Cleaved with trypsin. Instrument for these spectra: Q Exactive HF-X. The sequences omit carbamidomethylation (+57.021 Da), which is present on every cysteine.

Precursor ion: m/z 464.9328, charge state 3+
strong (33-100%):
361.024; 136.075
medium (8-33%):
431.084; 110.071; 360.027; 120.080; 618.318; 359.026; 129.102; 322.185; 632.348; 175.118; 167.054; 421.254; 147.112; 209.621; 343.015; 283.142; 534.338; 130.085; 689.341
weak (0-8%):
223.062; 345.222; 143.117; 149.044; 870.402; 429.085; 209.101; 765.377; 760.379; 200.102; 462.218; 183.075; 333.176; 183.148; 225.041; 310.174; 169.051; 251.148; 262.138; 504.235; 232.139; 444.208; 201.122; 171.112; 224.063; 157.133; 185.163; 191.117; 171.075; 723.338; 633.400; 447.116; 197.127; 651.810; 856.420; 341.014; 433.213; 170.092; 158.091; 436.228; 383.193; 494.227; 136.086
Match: IHAVLVAGGIEADK (99%)
Chemical formula: C62H105N17O19
Explained intensity: 23%
Cleavages seen: 10 of 13
Order taken from the database: I1-H2, G8-I10
Peak annotations: 110.07 immonium H | 129.10 y1-H2O | 322.19 b3 | 421.25 b4 | 147.11 y1 | 534.34 b5 | 130.09 y1-NH3 | 689.34 y7 | 760.38 y8 | 462.22 y4 | 333.18 y3 | 251.15 b2 | 262.14 y2 | 444.21 y4-H2O | 633.40 b6